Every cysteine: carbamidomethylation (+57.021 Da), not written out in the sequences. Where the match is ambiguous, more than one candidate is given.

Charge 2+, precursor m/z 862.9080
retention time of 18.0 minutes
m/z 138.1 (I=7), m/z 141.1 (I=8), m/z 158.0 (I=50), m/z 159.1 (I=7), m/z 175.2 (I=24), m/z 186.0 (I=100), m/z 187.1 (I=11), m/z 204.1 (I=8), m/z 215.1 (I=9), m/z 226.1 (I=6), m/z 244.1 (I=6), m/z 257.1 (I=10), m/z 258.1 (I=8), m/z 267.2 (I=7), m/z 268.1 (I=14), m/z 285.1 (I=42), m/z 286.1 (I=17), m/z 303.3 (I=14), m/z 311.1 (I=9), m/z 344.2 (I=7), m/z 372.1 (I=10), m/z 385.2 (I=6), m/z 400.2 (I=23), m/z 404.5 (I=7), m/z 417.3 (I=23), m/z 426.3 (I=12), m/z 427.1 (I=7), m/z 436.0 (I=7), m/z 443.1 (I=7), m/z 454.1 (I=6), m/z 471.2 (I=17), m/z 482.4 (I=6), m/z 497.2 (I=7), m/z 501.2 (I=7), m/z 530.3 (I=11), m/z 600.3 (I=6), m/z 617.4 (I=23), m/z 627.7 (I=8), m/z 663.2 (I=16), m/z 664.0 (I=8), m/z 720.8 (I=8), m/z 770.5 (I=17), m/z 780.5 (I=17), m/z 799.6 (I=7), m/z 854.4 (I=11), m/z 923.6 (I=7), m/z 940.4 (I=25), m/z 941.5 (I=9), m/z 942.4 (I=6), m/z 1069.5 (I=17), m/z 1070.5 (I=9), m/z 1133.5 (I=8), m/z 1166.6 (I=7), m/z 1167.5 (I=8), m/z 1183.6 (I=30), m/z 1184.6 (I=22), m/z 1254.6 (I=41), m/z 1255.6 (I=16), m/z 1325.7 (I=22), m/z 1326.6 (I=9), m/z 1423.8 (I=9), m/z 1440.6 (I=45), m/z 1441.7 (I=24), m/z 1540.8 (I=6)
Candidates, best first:
1. NAVN[Deamidated]AANECYSINKR - 0.99
Theoretical neutral mass: 1723.7948 Da; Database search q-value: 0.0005; Stretches of unproven order: N1-A2
Assigned peaks:
186.0  b_2+
158.0  a_2+
1440.6  y_12+
285.1  b_3+
1254.6  y_10+
1183.6  y_9+
940.4  y_7+
175.2  y_1+
1441.7  y_12+ iso1
417.3  y_3+
617.4  y_5+
400.2  b_4+
1184.6  y_9+ iso1
1325.7  y_11+
770.5  y_13++
1069.5  y_8+
780.5  y_6+
471.2  b_5+
1255.6  y_10+ iso1
303.3  y_2+
268.1  b_3-NH3+
530.3  y_4+
257.1  a_3+
372.1  a_4+
1070.5  y_8+ iso1
1326.6  y_11+ iso1
941.5  y_7+ iso1
1423.8  y_12-NH3+
720.8  y_12++
627.7  y_10++
1167.5  a_11+
1166.6  y_9-NH3+
267.2  b_3-H2O+
443.1  a_5+
923.6  y_7-NH3+
454.1  b_5-NH3+
600.3  y_5-NH3+

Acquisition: Species: Sus scrofa domesticus. Conditions of this sample: strain: Yorkshire; material: seminal plasma extracellular vesicles; extract: ultracentrifugation-isolated vesicles, urea lysis, FASP trypsin digest. The digesting enzyme was trypsin. Instrument and fragmentation method: Orbitrap Fusion, HCD. The fragment scans are low resolution (about ±0.5 m/z).